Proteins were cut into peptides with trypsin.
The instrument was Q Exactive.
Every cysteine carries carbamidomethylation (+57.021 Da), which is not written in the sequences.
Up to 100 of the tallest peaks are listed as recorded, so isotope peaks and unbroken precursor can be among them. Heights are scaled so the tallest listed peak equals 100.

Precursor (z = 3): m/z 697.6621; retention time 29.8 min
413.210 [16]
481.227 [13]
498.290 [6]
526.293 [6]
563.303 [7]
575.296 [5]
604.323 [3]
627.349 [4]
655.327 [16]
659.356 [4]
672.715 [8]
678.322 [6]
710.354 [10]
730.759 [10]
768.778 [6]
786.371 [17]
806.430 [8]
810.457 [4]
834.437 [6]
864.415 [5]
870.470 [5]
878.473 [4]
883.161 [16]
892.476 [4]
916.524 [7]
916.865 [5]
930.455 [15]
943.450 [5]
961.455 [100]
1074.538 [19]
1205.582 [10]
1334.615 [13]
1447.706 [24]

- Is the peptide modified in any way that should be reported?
  No reportable modification.

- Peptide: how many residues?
  Its length is 18 residues.

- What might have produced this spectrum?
  ACPTDVLEMIPWDGCKAK [99%]

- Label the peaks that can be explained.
  y8 2+ 481.23
y5 563.30
internal PTDVLE 655.33
y6 678.32
y16 2+ 930.46
y8-H2O 943.45
y8 961.46
y9 1074.54
y10 1205.58
y11 1334.62
y12 1447.71

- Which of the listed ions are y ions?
  y5, y6, y8, y9, y10, y11, y12 and y16.

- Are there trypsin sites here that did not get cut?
  The count is 1, after K16.

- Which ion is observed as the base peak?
  At m/z 961.455 the ion is y8, which denotes the last 8 residues (PWDGCKAK), charge 1+.

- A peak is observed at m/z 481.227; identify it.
  The annotation at m/z 481.227 is y8 2+, which stands for the last 8 residues (PWDGCKAK), charge 2+.